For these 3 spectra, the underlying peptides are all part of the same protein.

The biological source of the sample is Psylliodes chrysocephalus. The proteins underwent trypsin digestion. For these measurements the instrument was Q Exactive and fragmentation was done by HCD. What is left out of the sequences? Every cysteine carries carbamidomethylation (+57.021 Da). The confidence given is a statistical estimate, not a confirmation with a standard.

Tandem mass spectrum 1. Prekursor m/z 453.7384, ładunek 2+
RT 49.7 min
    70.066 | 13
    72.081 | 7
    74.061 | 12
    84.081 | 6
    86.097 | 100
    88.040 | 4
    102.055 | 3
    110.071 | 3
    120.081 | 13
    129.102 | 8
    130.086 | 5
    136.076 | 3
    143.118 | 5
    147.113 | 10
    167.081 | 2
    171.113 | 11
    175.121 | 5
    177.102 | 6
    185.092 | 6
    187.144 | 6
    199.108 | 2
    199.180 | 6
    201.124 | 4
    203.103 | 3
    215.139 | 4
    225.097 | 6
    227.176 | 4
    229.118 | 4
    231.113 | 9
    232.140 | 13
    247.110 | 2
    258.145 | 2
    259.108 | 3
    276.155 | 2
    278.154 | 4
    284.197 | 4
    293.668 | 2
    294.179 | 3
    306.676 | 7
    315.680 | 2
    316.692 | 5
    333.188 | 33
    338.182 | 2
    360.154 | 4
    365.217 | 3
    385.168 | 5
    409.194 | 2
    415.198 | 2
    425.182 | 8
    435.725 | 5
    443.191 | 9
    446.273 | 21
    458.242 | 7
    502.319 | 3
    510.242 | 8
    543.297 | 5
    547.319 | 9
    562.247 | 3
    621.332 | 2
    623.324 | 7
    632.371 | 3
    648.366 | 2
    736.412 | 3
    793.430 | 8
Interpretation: (-17.03)-QFTTLTGR
Match probability: 0.99
Peak annotations:
74.06  imm T
86.10  imm L/I
120.08  imm F
175.12  y1
185.09  int(TT-H2O)
187.14  int(TL-CO)
203.10  int(TT)
215.14  int(TL)
231.11  a2
232.14  y2
259.11  b2
315.68  y6-H2O++
333.19  y3
360.15  b3
443.19  b4-H2O
446.27  y4
547.32  y5
648.37  y6

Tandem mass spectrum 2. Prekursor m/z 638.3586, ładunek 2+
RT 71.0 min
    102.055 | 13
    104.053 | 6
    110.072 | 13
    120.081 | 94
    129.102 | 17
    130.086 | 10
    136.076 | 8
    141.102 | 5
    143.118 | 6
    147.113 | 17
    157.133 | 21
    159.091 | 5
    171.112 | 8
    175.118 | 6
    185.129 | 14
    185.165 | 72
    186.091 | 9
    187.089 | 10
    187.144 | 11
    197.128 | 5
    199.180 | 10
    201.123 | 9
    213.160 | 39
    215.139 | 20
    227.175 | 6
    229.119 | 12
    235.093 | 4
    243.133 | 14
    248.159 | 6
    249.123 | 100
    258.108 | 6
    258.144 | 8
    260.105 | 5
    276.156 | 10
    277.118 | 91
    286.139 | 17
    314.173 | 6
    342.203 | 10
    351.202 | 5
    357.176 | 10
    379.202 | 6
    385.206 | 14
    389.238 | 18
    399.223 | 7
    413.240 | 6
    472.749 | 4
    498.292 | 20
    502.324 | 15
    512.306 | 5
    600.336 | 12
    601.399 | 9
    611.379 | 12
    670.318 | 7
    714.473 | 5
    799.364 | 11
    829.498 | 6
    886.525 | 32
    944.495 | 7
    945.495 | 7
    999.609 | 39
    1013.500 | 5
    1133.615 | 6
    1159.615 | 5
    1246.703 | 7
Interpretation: FELGDIVIIEK
Match probability: 0.90
Peak annotations:
102.06  imm E
120.08  imm F
129.10  y1-H2O
130.09  y1-NH3
143.12  int(LG-CO)
147.11  y1
171.11  int(LG)
185.17  int(IV-CO)
199.18  int(II-CO)
201.12  int(DI-CO)
213.16  int(IV)
215.14  int(EL-CO)
227.18  int(II)
229.12  int(DI)
243.13  int(EL)
249.12  a2
258.14  y2-H2O
276.16  y2
277.12  b2
286.14  int(LGD)
385.21  int(GDIV)
389.24  y3
399.22  int(LGDI)
502.32  y4
714.47  y6
829.50  y7
886.53  y8
999.61  y9

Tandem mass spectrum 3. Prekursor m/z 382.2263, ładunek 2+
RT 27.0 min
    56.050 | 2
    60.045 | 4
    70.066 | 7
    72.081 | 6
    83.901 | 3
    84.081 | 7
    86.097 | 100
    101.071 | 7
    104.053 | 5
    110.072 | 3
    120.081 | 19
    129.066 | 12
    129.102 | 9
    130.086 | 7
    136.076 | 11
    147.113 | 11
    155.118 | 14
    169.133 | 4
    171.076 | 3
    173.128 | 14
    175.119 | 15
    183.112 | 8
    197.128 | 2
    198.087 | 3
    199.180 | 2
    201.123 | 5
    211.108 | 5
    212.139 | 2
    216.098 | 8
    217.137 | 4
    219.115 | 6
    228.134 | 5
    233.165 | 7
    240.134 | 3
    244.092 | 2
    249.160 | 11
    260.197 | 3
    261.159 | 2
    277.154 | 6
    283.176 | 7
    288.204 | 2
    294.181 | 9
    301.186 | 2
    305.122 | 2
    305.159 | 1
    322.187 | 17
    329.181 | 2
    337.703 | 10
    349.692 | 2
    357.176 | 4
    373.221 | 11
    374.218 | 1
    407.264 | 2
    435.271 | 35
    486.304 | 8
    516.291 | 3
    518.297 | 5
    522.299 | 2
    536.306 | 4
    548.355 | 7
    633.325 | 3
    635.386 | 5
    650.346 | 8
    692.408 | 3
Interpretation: AGSIIFR
Match probability: 0.99
Peak annotations:
60.05  imm S
86.10  imm L/I
101.07  a2
120.08  imm F
129.07  b2
173.13  int(SI-CO)
175.12  y1
183.11  int(SI-H2O)
198.09  b3-H2O
201.12  int(SI)
216.10  b3
233.17  int(IF-CO)
261.16  int(IF)
301.19  a4
305.16  y2-NH3
322.19  y2
329.18  b4
337.70  y6-H2O++
373.22  prec-H2O++
435.27  y3
548.36  y4
635.39  y5
692.41  y6

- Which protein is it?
  Glucosidase II subunit alpha (PSYICH_LOCUS11686, A0A9P0D693).

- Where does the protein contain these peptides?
  FELGDIVIIEK (109-119), QFTTLTGR (307-314), AGSIIFR (735-741).

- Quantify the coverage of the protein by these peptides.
  3% of the sequence (26 out of 870 residues).